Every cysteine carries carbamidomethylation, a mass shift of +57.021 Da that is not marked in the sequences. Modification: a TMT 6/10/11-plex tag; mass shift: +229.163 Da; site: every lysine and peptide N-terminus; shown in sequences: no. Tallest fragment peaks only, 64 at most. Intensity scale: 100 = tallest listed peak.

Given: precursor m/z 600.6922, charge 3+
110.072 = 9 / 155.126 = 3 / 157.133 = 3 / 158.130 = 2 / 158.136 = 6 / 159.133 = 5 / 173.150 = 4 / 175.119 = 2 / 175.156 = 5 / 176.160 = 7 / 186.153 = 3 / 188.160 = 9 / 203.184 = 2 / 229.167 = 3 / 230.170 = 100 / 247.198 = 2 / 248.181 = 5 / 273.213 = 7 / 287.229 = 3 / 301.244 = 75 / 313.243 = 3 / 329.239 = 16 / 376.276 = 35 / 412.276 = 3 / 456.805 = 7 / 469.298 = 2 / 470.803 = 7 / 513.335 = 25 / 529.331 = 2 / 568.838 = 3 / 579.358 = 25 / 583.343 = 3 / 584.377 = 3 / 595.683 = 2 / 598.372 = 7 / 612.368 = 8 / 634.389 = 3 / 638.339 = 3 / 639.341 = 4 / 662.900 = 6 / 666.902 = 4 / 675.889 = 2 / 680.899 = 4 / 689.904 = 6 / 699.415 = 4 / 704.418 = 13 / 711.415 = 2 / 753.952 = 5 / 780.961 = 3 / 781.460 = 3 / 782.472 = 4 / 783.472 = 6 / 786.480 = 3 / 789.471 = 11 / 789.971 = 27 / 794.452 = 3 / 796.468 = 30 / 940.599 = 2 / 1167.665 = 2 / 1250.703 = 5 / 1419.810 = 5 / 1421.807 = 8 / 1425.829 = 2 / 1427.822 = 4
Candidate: VM(ox)GGGKPWHK
Assignment confidence: high
Mods: oxidation on M2
Formula: C74[13C]12H137N18[15N]3O18S
Share of listed intensity explained: 59%
Backbone bonds with an ion: 7 of 9
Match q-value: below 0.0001
Precursor neutral mass: 1799.055 Da
Order not shown by the fragments: G4-K6
Labelled peaks: 110.072 imm(H), 230.170 intact tag, 301.244 a1, 329.239 b1, 376.276 y1, 412.276 b2-CH4SO, 469.298 b3-CH4SO, 513.335 y2, 529.331 int. GGGK, 579.358 precursor-CH4SO^3, 583.343 b5-CH4SO, 634.389 y7^2, 662.900 y8^2, 699.415 y3, 796.468 y4, 940.599 b6-CH4SO

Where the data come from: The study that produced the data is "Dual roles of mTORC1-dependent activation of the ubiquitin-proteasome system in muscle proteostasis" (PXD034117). This one is from Mus musculus. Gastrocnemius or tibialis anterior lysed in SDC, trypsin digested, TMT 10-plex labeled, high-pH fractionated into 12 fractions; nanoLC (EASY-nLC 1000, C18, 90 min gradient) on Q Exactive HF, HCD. Conditions of this sample: material: skeletal muscle. Enzyme used for proteolysis: trypsin. Note that the instrument was Q Exactive HF.